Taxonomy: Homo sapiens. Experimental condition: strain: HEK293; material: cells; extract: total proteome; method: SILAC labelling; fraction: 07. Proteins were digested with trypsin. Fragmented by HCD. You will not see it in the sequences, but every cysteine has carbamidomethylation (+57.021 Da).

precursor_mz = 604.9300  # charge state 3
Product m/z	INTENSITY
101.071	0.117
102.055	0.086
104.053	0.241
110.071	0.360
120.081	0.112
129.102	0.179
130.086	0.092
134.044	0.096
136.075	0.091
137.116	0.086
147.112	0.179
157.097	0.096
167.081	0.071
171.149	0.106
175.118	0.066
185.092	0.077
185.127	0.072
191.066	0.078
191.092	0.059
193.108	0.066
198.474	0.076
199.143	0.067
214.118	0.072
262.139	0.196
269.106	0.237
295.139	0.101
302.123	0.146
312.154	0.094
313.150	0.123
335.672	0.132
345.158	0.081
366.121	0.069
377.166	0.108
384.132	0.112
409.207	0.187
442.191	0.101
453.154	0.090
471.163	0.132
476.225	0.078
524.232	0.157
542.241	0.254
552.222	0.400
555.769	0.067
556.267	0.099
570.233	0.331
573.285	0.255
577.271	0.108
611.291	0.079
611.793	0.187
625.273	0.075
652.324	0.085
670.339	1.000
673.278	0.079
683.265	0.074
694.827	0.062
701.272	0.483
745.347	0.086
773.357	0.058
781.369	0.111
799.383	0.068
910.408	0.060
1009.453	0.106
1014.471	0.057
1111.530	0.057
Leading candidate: HMDSVMPSQEPPVDDK as its M+1 isotope (prob. 0.90)
Chemical formula: C75H118N20O28S2 | Explained intensity: 76% | Bond coverage: 12 of 15 | Organism: Homo sapiens | Residues the ladder does not order: H1-M2, S8-Q9, P12-V13
Peak annotations:
mz,ion
101.071,immonium Q
102.055,immonium E
104.053,immonium M
110.071,immonium H
129.102,y1-18
130.086,y1-17
147.112,y1
157.097,int(PS-28)
167.081,int(PS-18)
185.092,int(PS)
262.139,y2
269.106,b2
295.139,int(PSQ-18)
312.154,int(PVD)
313.150,int(PSQ)
335.672,y6^2+
366.121,b3-18
377.166,y3
384.132,b3
409.207,int(PPVD)
442.191,int(PSQE)
453.154,b4-18
471.163,b4
524.232,int(PPVDD)
542.241,a5
552.222,b5-18
556.267,y10^2+
570.233,b5
573.285,y5
652.324,y6-18
670.339,y6
673.278,a6
683.265,b6-18
701.272,b6
781.369,y7-18
799.383,y7
910.408,y8-17
1014.471,y9
1111.530,y10